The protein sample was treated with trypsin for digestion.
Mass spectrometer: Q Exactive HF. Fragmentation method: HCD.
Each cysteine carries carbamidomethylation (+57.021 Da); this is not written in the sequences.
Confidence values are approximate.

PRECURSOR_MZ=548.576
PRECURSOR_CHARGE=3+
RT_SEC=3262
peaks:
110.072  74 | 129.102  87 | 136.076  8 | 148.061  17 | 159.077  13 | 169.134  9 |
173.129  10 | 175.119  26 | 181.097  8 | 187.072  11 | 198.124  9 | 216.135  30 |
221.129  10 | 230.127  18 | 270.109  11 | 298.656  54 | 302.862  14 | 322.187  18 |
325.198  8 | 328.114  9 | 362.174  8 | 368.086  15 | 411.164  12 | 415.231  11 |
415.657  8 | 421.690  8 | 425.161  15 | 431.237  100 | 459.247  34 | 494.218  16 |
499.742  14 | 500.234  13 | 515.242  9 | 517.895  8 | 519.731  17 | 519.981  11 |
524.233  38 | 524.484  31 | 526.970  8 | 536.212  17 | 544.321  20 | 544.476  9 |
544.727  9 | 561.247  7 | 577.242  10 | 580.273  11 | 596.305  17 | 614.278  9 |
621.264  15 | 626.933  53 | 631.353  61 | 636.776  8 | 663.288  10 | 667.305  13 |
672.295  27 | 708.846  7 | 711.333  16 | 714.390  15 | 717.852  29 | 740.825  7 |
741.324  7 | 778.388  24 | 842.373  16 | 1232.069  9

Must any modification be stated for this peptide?
Yes. Modification(s): phosphorylation on T3 and oxidation on M9.

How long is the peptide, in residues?
15 amino acid residues.

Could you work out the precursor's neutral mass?
It comes to 1642.706 Da, via (m/z − 1.00728) × 3.

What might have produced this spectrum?
#1 GET(ph)PVNSTM(ox)SIGQAR (confidence 98%)

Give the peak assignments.
175.119,y1+
431.237,y4+
544.321,y5+
631.353,y6+
778.388,y7+
187.072,b2+
368.086,b3+
714.390,y7-CH4SO+
270.109,b3-H3PO4+
580.273,b6-H3PO4+
667.305,b7-H3PO4+
159.077,a2+

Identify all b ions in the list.
b2 and b3.

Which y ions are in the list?
y1, y4, y5, y6 and y7.